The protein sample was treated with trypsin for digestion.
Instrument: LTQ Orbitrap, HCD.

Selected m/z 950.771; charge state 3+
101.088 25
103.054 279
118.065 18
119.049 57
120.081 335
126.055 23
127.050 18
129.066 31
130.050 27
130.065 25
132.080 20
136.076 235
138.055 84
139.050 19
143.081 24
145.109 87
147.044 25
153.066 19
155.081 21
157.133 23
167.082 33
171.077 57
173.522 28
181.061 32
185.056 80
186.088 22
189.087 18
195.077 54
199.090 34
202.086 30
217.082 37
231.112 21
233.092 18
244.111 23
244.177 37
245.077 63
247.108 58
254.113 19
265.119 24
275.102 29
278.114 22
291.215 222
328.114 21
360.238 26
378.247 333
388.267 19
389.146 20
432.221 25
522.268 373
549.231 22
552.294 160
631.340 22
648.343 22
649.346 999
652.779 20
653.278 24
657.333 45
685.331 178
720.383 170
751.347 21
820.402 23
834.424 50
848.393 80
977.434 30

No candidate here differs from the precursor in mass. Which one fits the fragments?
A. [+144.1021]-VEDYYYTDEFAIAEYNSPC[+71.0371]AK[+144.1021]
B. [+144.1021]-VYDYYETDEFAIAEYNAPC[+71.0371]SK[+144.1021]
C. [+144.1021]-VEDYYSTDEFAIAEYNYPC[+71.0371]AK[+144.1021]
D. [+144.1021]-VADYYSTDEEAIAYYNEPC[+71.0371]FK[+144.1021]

[+144.1021]-VYDYYETDEFAIAEYNAPC[+71.0371]SK[+144.1021], candidate B. b and y ions that find a matching peak: 5 for A, 11 for B, 2 for C and 2 for D.

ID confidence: 0.90
Peak annotations: 291.215 = y1+ +K[+144.1021], 378.247 = y2+ +S, 552.294 = y3+ +C[+71.0371], 649.346 = y4+ +P, 720.383 = y5+ +A, 834.424 = y6+ +N, 244.177 = b1+ +[+144.1021]-V, 522.268 = b3+ +YD, 685.331 = b4+ +Y, 848.393 = b5+ +Y, 977.434 = b6+ +E, 360.238 = y2-H2O+, 631.340 = y4-H2O+, 820.402 = y13-H2O++, 657.333 = a4+, 186.088 = internal NA, 189.087 = internal TD-CO, 217.082 = internal TD, 245.077 = internal DE, 278.114 = internal YN, 120.081 = imm(F), 136.076 = imm(Y), 145.109 = cleaved tag